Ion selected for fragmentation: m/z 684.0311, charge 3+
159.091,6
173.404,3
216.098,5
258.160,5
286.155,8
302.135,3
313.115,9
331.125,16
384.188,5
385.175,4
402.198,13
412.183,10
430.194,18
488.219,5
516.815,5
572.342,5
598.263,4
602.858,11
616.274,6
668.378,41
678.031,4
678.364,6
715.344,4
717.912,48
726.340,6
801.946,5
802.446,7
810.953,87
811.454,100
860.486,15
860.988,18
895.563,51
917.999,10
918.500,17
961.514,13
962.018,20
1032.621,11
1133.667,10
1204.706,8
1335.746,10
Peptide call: GASDVWVMATHPILSGPAIK
Estimated confidence: 0.99
Other candidates: none in contention
Mods: none; Molecular formula: C93H148N24O26S; Theoretical neutral mass: 2049.0717 Da; Error: -0.1 ppm; Explained intensity: 96%; Bond coverage: 11 of 19; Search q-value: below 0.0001; From protein: Ribose-phosphate pyrophosphokinase (prs, A0A0D8FVT9); Organism: Ferrimicrobium acidiphilum; Order not shown by the fragments: G1-A2, P12-L14, S15-K20
Fragment assignments: W immonium 159.091, b3 216.098, int VW-CO 258.160, int VW 286.155, int SDV 302.135, b4-H2O 313.115, b4 331.125, a5 402.198, b5-H2O 412.183, b5 430.194, y10^2+ 516.815, y6 572.342, b6-H2O 598.263, y12^2+ 602.858, b6 616.274, y13^2+ 668.378, precursor-H2O^3+ 678.031, precursor-NH3^3+ 678.364, b7 715.344, y14^2+ 717.912, y15-H2O^2+ 801.946, y15-NH3^2+ 802.446, y15^2+ 810.953, y15^2+ isotope 811.454, y16^2+ 860.486, y16^2+ isotope 860.988, y9 895.563, y17^2+ 917.999, y17^2+ isotope 918.500, y18^2+ 961.514, y18^2+ isotope 962.018, y10 1032.621, y11 1133.667, y12 1204.706, y13 1335.746

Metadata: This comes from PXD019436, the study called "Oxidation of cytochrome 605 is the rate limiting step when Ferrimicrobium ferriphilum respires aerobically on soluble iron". The sample comes from Ferrimicrobium acidiphilum DSM 19497. The sample: strain: DSM 19497; material: cells. The enzyme used for digestion was trypsin. The fragmentation method was HCD, and the measurements were made on Orbitrap Fusion.